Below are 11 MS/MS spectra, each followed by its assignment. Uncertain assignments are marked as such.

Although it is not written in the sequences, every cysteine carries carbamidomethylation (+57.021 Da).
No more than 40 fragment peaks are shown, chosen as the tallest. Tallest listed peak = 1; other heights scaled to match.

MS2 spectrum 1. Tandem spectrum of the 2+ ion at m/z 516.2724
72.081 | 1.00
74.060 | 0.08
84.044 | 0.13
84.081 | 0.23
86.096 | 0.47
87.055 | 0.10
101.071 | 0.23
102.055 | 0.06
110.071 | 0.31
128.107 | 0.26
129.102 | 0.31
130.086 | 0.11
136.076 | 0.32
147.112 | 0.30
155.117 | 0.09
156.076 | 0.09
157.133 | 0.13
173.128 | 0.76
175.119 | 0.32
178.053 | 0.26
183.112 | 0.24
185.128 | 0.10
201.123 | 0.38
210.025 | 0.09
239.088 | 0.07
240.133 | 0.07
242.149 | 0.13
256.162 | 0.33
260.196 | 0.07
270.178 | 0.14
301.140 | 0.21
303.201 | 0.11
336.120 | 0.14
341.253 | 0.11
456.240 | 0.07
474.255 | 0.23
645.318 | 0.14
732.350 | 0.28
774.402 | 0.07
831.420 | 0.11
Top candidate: VTVSGNPTEK
P(correct): 0.99
Calculated mass: 1030.5295 Da
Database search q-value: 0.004
Peak assignments: V immonium at 72.081; a2 at 173.128; b2 at 201.123; y1-H2O at 129.102; y1 at 147.112; y7 at 732.350; b2-H2O at 183.112; K-NH3 immonium at 84.081; y4 at 474.255; y6 at 645.318; E-H2O immonium at 84.044; y8 at 831.420; y1-NH3 at 130.086; N immonium at 87.055; T immonium at 74.060; y4-H2O at 456.240; E immonium at 102.055

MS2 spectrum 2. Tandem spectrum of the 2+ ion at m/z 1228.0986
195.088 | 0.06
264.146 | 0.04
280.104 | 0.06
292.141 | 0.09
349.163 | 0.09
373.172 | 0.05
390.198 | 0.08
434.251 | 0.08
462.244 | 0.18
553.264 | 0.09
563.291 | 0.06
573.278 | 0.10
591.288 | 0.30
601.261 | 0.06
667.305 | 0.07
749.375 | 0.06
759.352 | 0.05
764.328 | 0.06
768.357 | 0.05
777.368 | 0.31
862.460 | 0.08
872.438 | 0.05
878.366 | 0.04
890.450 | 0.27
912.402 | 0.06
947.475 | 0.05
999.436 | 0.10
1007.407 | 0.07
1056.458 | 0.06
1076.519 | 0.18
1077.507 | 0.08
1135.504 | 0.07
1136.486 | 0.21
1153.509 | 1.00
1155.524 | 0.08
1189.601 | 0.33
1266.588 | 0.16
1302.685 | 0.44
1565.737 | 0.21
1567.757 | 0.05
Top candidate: PGHGLEWIGEILPGSGSTNYNEK
P(correct): 0.98
Calculated mass: 2454.1816 Da
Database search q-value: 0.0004
Peak assignments: y11 at 1153.509; b12 at 1302.685; b11 at 1189.601; b7 at 777.368; b6 at 591.288; b8 at 890.450; y15 at 1565.737; y11-NH3 at 1136.486; b10 at 1076.519; b5 at 462.244; y12 at 1266.588; b6-H2O at 573.278; y9 at 999.436; b3 at 292.141; b4 at 349.163; y4 at 553.264; a5 at 434.251; y3 at 390.198; a8 at 862.460; y11-H2O at 1135.504; y5 at 667.305; y10 at 1056.458; a7 at 749.375; y8 at 912.402; int(GH) at 195.088; a6 at 563.291; b9 at 947.475; y6 at 768.357; b7-H2O at 759.352; b8-H2O at 872.438; y3-NH3 at 373.172; a3 at 264.146

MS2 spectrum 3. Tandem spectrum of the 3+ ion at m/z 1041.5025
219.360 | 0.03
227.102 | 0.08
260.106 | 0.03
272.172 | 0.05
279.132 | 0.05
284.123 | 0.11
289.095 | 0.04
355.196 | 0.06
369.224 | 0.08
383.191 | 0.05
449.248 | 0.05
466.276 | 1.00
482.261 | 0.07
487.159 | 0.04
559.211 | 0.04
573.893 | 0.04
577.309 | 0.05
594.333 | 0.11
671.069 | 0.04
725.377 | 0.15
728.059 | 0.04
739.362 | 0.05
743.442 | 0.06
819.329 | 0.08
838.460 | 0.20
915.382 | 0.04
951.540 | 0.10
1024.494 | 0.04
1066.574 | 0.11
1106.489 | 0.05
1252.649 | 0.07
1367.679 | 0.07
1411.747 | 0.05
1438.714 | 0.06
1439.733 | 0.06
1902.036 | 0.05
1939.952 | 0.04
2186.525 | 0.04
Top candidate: SQSECQVLAEPEGVVAADWDILMQPPPR
P(correct): 0.90
Calculated mass: 3121.4849 Da
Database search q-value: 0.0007
Peak assignments: y4 at 466.276; y7 at 838.460; y6 at 725.377; int(PEG) at 284.123; y9 at 1066.574; y5 at 594.333; y8 at 951.540; y3 at 369.224; int(EP) at 227.102; b7 at 819.329; y11 at 1367.679; int(PEGVV) at 482.261; y10 at 1252.649; y12 at 1438.714; y5-NH3 at 577.309; y2 at 272.172; y4-NH3 at 449.248; int(PEGV) at 383.191; int(CQ) at 289.095; b8-NH3 at 915.382; int(MQ) at 260.106

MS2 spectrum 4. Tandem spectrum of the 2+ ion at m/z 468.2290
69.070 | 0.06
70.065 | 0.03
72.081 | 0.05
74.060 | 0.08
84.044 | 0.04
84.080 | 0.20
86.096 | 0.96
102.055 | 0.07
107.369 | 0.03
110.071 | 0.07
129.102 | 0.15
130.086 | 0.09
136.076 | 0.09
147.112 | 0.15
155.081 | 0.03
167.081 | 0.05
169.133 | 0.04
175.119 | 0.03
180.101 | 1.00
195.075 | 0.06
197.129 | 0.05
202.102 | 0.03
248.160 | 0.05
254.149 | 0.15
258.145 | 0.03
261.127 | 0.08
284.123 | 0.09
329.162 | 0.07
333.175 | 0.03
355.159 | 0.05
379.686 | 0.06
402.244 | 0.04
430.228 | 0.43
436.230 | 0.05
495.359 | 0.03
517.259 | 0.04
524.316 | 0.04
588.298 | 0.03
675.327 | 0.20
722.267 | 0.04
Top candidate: IM(ox)SASPGEK
P(correct): 0.50
Not ruled out: LM(ox)SASPGEK (prob. 0.50)
The sequence fits with Ile and with Leu.
Peak assignments, assuming the first: L/I immonium at 86.096; y4 at 430.228; y7 at 675.327; K-NH3 immonium at 84.080; y1-H2O at 129.102; y1 at 147.112; int(PGE) at 284.123; y1-NH3 at 130.086; b2 at 261.127; y7-H2O++ at 329.162; E immonium at 102.055; parent-CH4SO++ at 436.230; b2-CH4SO at 197.129; y5 at 517.259; E-H2O immonium at 84.044; y6 at 588.298; P immonium at 70.065; y2-H2O at 258.145; y3 at 333.175; int(PG) at 155.081

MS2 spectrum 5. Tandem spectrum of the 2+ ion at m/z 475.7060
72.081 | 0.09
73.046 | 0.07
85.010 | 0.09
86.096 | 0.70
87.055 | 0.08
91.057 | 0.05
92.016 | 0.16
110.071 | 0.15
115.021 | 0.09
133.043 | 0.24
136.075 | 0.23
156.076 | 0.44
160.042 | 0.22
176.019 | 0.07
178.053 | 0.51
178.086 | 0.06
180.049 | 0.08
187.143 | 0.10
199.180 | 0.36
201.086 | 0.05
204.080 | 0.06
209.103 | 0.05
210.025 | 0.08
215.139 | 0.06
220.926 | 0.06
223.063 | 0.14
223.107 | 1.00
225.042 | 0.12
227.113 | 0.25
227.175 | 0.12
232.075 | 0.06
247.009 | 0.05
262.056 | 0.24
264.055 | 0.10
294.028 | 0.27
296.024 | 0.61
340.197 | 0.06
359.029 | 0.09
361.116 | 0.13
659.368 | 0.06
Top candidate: SYCAEIAH
P(correct): 0.35
Not ruled out: none of these (prob. 0.65)
Peak assignments: a2 at 223.107; L/I immonium at 86.096; y1 at 156.076; y2 at 227.113; C(cam) immonium at 133.043; Y immonium at 136.075; H immonium at 110.071; int(CAE) at 361.116; y3 at 340.197; y2-H2O at 209.103

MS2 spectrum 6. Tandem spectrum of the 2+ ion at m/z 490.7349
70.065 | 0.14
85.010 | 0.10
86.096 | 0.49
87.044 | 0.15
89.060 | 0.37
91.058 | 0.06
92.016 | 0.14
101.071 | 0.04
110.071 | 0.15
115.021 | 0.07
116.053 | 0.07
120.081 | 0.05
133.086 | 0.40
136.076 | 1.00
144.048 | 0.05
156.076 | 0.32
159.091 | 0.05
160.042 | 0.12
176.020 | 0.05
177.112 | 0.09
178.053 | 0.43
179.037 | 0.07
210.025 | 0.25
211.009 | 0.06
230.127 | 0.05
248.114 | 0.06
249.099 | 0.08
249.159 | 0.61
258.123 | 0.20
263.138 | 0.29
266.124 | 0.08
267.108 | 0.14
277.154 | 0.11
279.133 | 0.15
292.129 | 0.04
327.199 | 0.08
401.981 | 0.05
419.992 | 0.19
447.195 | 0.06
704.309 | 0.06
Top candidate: unknown

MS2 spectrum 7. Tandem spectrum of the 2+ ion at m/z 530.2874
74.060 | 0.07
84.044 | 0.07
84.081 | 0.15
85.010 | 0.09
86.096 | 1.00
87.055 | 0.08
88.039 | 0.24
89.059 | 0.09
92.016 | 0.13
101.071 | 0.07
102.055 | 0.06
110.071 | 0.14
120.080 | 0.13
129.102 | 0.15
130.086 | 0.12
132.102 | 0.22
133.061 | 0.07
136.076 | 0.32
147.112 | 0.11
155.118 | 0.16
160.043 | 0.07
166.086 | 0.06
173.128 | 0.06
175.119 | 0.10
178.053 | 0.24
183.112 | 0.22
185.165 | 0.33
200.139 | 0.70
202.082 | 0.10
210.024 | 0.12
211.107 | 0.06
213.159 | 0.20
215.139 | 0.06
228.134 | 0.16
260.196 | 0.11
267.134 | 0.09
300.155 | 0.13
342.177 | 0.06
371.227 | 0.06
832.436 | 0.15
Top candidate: NLSNIEELK
P(correct): 0.60
Not ruled out: none of these (prob. 0.40)
Peak assignments: L/I immonium at 86.096; a2 at 200.139; b2 at 228.134; y7 at 832.436; K-NH3 immonium at 84.081; y1-H2O at 129.102; y1-NH3 at 130.086; y1 at 147.112; y2 at 260.196; a1 at 87.055; E-H2O immonium at 84.044; b2-NH3 at 211.107; E immonium at 102.055; y3-H2O at 371.227

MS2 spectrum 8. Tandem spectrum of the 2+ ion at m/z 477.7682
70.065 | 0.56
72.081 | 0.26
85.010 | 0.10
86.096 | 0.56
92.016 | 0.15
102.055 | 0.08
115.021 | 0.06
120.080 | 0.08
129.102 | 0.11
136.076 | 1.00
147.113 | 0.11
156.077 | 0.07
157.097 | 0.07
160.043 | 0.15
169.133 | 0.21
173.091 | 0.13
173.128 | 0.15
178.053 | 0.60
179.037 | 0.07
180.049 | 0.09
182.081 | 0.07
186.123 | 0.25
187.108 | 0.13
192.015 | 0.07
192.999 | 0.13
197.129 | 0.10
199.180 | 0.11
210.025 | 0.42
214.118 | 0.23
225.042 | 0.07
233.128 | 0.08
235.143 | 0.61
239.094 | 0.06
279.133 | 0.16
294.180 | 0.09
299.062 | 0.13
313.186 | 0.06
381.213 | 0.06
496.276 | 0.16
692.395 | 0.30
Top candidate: YVPVTTFK
P(correct): 0.65
Not ruled out: none of these (prob. 0.35)
Peak assignments: Y immonium at 136.076; a2 at 235.143; P immonium at 70.065; y6 at 692.395; V immonium at 72.081; y4 at 496.276; y1-H2O at 129.102; y1 at 147.113; y2 at 294.180; F immonium at 120.080

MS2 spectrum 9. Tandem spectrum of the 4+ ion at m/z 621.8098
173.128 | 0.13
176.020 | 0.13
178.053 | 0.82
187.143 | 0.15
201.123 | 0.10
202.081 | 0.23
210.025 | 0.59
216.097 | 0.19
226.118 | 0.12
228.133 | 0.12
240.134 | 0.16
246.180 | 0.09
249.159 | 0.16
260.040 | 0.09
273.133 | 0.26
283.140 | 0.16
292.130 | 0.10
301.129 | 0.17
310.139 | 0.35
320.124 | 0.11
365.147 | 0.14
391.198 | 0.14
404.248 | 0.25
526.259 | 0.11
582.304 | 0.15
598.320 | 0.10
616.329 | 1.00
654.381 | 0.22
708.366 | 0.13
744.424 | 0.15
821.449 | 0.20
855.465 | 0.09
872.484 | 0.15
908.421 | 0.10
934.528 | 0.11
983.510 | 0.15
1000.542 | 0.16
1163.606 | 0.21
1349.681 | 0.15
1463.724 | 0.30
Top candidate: SASQGISNYLNWYQQKPDGTVK
P(correct): 0.90
Calculated mass: 2483.2081 Da
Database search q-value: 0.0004
Peak assignments: y6 at 616.329; y12 at 1463.724; y4 at 404.248; y10 at 1163.606; y9 at 1000.542; y9-NH3 at 983.510; y8 at 872.484; y7 at 744.424; y10++ at 582.304; y11 at 1349.681; int(NYL) at 391.198; int(SNY) at 365.147; b6-H2O at 526.259; y6-H2O at 598.320; y8-NH3 at 855.465; y2 at 246.180

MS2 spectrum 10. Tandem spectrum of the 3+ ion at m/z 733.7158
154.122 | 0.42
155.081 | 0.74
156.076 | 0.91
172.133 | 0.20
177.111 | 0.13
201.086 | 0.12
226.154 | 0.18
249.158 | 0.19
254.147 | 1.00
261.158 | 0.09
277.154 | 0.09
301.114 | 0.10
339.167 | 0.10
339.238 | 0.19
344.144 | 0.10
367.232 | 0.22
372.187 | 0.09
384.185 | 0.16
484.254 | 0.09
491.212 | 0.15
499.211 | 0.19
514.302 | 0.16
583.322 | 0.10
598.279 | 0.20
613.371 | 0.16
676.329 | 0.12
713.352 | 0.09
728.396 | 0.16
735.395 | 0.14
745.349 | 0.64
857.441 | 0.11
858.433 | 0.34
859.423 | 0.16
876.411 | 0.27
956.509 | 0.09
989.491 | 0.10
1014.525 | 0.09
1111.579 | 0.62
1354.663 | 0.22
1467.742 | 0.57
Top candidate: YIDQGVAELVPGVLFVDEVH
P(correct): 0.99
Calculated mass: 2198.1259 Da
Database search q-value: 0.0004
Peak assignments: int(VPG) at 254.147; y1 at 156.076; int(PG) at 155.081; y6 at 745.349; y10 at 1111.579; y7 at 858.433; b8 at 876.411; int(LVPG) at 367.232; y5 at 598.279; y4 at 499.211; a2 at 249.158; int(PGVLFV) at 613.371; int(PGVLF) at 514.302; y3 at 384.185; int(FVDE) at 491.212; b6 at 676.329; int(AE) at 201.086; b9 at 989.491; int(DQG) at 301.114; int(VDE) at 344.144; y9 at 1014.525; int(LF) at 261.158; b2 at 277.154

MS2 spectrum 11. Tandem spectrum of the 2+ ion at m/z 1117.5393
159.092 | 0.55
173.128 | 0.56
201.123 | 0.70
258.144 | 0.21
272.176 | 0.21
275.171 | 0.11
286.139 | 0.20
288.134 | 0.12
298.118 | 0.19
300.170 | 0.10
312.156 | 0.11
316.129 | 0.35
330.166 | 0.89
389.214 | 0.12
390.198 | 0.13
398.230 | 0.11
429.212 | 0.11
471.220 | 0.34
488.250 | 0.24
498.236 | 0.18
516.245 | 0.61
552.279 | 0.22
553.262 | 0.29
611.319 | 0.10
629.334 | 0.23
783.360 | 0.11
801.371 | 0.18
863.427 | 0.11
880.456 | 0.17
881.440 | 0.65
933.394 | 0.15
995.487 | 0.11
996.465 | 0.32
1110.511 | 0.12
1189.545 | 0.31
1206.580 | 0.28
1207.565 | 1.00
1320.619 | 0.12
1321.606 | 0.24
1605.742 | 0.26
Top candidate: SLEWIGDINPNN(deam)GGTIYNQK
P(correct): 0.70
Not ruled out: SLEWIGDINPNNGGTIYN(deam)QK (prob. 0.20)
The peaks do not settle the modification site.
Peak assignments, assuming the first: b3 at 330.166; b2 at 201.123; b4 at 516.245; a2 at 173.128; W immonium at 159.092; int(EW) at 316.129; y11-NH3 at 1189.545; y11 at 1206.580; y15 at 1605.742; a4 at 488.250; b5 at 629.334; y4 at 552.279; y2-NH3 at 258.144; int(WI-CO) at 272.176; int(IGD) at 286.139; int(EW-H2O) at 298.118; b4-H2O at 498.236; b7 at 801.371; y8 at 880.456; y3 at 389.214; int(EW-CO) at 288.134; y12 at 1320.619; y2 at 275.171; y9 at 995.487; int(LEW) at 429.212; b7-H2O at 783.360; b3-H2O at 312.156; y8-NH3 at 863.427; int(WI) at 300.170; b5-H2O at 611.319

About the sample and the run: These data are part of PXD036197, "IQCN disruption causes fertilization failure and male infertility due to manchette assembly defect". The sample derives from Mus musculus. The study examines how loss of the IQ-motif protein IQCN causes sperm head defects and fertilization failure. Calmodulin was immunoprecipitated from testes of wild-type and Iqcn knockout mice (two per group) and co-precipitated proteins were quantified label-free by LC-MS to find calmodulin-binding proteins altered by IQCN loss. The sample was digested using trypsin. Measured on Q Exactive HF. Where isotope peaks gave a fragment's charge, it was converted to its singly charged m/z.